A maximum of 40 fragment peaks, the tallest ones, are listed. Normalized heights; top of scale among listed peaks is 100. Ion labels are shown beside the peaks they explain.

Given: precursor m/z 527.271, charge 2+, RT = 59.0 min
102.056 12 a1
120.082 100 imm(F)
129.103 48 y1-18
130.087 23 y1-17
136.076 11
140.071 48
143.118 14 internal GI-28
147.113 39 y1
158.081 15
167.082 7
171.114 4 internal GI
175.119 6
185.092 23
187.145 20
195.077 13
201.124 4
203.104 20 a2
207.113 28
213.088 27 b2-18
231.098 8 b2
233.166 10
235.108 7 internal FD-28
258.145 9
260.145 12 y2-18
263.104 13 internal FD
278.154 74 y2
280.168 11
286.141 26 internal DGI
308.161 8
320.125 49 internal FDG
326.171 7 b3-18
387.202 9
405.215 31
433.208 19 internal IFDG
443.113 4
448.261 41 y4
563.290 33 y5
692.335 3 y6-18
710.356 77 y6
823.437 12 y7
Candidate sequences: {"ETIFDGIMK": "99%"}
Mods: none; Formula: C47H76N10O15S; Explained intensity: 72%; Bonds covered: 6 of 8

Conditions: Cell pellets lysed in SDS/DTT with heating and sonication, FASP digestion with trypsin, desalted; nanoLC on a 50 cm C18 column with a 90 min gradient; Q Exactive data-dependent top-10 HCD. Experimental condition: material: cell pellet. For digestion, trypsin was used. Acquisition instrument: Q Exactive.